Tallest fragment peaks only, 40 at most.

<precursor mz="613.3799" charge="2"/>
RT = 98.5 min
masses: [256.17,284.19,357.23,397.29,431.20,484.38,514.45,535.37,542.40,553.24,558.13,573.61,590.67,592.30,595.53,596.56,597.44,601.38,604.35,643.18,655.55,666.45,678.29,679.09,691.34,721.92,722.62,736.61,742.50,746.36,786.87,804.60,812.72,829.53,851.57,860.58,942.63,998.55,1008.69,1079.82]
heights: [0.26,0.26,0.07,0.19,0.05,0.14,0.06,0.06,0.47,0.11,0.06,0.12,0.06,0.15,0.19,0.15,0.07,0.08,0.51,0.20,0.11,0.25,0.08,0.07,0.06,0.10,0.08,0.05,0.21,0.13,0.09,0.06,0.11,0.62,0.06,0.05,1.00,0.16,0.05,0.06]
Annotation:
y(6): 542.40
y(7): 655.55
y(8): 742.50
y(9): 829.53
y(10): 942.63
b(2): 284.19
b(3): 397.29
b(4): 484.38
b(11): 1079.82
b(5)-H2O: 553.24
b(6)-H2O: 666.45
a(2): 256.17
precursor-H2O++: 604.35
Candidate: (cam)-ILLSSLPGAAVK (confidence 65%)
Precursor neutral mass: 1224.745 Da

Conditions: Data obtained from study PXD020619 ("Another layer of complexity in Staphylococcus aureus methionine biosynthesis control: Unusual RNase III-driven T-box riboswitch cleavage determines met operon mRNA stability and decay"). Sample: Staphylococcus aureus subsp. aureus str. Newman. Recorded for this sample: strain: Newman; material: cells; medium: chemically defined medium without methionine; treatment: methionine addition after methionine deprivation; dose: 10 mM methionine; time: 60 min after methionine addition; method: Orbitrap Elite, label-free. The proteins underwent trypsin digestion. Fragmented using CID. Fragment tolerance: 0.5 m/z.